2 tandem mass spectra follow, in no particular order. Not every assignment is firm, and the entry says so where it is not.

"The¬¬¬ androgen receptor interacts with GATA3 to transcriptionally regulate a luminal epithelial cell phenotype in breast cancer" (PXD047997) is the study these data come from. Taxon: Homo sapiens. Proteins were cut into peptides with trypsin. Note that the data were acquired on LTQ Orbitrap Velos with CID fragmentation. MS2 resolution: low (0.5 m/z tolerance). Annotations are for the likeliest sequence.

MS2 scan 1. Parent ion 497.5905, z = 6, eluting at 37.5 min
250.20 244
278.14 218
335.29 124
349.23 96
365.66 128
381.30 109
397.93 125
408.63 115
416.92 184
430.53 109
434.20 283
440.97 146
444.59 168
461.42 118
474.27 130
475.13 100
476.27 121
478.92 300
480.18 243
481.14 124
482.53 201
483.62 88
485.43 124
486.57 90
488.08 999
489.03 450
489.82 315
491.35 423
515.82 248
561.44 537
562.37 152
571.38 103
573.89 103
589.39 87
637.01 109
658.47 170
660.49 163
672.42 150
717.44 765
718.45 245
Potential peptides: {"RLLEFCSVFKPAMPRSVVGTACMYFK": "45%", "SGGAVLNGEGTATNTEEFWANKGLTSIKK": "5%"}
The fragments do not clearly separate these candidates.

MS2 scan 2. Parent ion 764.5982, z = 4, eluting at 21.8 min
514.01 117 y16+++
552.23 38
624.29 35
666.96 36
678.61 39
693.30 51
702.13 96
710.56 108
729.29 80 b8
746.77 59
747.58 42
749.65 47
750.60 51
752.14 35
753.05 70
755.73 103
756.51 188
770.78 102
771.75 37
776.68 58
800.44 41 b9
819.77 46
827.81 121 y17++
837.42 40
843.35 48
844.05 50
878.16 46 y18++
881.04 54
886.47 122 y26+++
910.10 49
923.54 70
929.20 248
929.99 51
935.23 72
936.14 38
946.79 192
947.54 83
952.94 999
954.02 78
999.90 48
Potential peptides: {"AEAGAEAEAEEENTNPSSSGSAHSVAKEPAK": "90%"}